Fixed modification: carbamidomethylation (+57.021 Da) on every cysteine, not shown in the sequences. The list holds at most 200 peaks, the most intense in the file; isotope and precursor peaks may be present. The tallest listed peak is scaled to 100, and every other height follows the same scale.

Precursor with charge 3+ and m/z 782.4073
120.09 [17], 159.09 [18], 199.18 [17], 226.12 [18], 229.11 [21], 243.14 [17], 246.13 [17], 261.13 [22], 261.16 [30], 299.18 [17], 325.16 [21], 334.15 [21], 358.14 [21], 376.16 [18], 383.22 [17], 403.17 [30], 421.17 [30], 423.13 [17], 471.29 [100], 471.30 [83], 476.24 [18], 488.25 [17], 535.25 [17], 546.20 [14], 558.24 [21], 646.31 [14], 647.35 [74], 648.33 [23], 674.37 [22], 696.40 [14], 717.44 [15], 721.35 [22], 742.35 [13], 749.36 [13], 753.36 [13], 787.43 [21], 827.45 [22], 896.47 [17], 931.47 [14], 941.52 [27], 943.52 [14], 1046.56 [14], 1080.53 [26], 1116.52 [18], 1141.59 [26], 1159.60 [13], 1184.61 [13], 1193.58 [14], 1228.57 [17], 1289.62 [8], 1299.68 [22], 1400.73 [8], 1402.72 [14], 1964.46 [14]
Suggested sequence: SAFDLIINATSASLNNELPLNK [90%]
Measured neutral mass: 2344.200 Da
Assigned peaks: 243.14 (y2-H2O), 261.16 (y2), 358.14 (int. NNE), 403.17 (b4-H2O), 421.17 (b4), 471.29 (y4), 647.35 (b6), 696.40 (y6-NH3), 827.45 (y7), 941.52 (y8), 1046.56 (b10), 1299.68 (y12), 1400.73 (y13)

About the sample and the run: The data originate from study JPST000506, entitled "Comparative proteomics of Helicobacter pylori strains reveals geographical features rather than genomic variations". Experimental condition: organism: Helicobacter pylori. Digestion protease: trypsin.